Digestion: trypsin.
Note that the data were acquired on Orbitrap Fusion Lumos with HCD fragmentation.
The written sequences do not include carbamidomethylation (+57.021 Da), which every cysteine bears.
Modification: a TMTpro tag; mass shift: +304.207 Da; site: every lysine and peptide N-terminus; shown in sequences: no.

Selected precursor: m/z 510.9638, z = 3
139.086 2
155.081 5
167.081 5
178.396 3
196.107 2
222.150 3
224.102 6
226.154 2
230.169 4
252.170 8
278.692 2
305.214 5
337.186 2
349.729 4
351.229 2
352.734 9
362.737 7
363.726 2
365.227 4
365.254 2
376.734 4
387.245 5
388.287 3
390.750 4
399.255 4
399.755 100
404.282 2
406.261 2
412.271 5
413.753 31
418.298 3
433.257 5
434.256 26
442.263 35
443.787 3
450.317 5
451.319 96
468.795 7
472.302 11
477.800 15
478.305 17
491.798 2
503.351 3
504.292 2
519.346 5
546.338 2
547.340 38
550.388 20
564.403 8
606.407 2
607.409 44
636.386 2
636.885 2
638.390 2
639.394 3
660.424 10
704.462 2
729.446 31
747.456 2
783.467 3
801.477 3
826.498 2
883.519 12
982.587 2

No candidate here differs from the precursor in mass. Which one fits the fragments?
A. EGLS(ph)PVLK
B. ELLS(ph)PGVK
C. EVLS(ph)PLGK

B. Matches among the b and y ions: 3 for A, 8 for B and 2 for C.

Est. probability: 99%
Interpreted peaks: 155.081 [int(PG)], 305.214 [whole tag], 352.734 [y4^2], 387.245 [y5-H3PO4^2], 406.261 [a1], 434.256 [b1], 443.787 [y6-H3PO4^2], 451.319 [y1], 478.305 [precursor-H3PO4^3], 519.346 [a2], 547.340 [b2], 550.388 [y2], 607.409 [y3], 660.424 [b3], 704.462 [y4], 729.446 [b4-H3PO4], 826.498 [b5-H3PO4], 883.519 [b6-H3PO4], 982.587 [b7-H3PO4]